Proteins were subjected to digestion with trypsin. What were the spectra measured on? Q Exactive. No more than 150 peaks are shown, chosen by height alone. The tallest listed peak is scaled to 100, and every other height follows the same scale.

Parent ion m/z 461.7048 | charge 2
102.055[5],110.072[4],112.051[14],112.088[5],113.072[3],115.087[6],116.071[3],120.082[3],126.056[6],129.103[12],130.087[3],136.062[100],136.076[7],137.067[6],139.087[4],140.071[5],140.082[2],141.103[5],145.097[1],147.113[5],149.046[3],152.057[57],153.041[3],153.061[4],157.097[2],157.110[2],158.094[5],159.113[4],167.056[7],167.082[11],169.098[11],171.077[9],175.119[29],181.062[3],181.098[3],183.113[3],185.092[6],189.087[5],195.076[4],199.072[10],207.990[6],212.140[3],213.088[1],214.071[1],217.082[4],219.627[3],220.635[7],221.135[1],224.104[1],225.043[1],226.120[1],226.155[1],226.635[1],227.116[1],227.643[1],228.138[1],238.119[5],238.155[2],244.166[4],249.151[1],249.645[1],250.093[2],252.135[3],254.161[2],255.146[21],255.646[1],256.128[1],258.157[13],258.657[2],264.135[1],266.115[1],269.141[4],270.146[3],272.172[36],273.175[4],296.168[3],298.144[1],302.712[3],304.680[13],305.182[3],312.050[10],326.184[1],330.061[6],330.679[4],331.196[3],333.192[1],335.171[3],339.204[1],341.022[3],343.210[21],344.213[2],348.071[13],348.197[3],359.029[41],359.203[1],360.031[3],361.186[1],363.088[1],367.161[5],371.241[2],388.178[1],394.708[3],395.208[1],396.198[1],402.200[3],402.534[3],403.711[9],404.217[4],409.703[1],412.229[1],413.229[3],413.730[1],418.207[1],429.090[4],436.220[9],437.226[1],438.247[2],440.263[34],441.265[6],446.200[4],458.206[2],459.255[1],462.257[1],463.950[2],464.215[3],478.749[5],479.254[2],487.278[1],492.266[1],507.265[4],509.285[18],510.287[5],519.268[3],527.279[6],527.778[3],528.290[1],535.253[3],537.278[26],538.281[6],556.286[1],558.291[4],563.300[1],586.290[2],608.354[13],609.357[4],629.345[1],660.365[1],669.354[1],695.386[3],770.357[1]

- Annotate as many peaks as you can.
  102.055 is a1, 112.088 is imm. R-NH3, 157.110 is y1-H2O, 158.094 is y1-NH3, 175.119 is y1, 189.087 is a2, 199.072 is b2-H2O, 217.082 is b2, 220.635 is y4 2+, 221.135 is y4 2+ isotope, 254.161 is y2-H2O, 255.146 is y2-NH3, 272.172 is y2, 273.175 is y2 isotope, 298.144 is b3-H2O, 304.680 is y6-H3PO4 2+, 305.182 is y6-H3PO4 2+ isotope, 326.184 is y3-NH3, 343.210 is y3, 344.213 is y3 isotope, 348.197 is y7-H3PO4 2+, 388.178 is y7-H2O 2+, 440.263 is y4, 441.265 is y4 isotope, 509.285 is y5-H3PO4, 510.287 is y5-H3PO4 isotope, 608.354 is y6-H3PO4, 609.357 is y6-H3PO4 isotope, 695.386 is y7-H3PO4

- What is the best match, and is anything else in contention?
  ESVS(+79.97)PAPR (prob. 99%)

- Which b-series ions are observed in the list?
  b2.

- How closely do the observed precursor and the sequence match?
  The mass error is -0.7 ppm, as the calculated m/z is 461.7051.

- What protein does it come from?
  Dynein light chain (NCU02610, V5IRH6), residues 8 to 15.

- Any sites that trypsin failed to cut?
  There are none.